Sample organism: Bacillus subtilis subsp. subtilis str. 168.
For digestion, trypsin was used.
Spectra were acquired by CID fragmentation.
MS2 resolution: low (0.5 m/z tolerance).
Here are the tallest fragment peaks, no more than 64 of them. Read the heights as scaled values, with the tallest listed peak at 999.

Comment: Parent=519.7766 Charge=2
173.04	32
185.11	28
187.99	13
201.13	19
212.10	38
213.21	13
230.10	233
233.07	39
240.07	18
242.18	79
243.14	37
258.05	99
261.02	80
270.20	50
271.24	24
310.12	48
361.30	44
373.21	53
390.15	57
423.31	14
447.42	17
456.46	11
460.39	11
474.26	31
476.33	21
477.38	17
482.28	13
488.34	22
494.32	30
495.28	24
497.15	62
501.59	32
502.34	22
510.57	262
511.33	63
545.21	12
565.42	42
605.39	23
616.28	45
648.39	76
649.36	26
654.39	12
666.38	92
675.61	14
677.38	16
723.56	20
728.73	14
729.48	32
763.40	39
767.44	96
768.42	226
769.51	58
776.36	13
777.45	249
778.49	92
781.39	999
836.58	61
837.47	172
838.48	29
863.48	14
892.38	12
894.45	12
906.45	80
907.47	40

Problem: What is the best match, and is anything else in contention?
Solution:
#1 (cam)-SIDTAAIYK (probable)

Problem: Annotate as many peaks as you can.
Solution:
230.10 → a2+
258.05 → b2+
310.12 → y2+
373.21 → b3+
474.26 → b4+
494.32 → y4+
510.57 → precursor-H2O++
545.21 → b5+
565.42 → y5+
616.28 → b6+
648.39 → y6-H2O+
666.38 → y6+
729.48 → b7+
763.40 → y7-H2O+
781.39 → y7+
892.38 → b8+

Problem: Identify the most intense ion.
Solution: m/z 781.39 represents y7+, namely the last 7 residues (DTAAIYK), charge 1+.

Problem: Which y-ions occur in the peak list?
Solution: y2, y4, y5, y6 and y7.

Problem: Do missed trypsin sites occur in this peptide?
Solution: None present.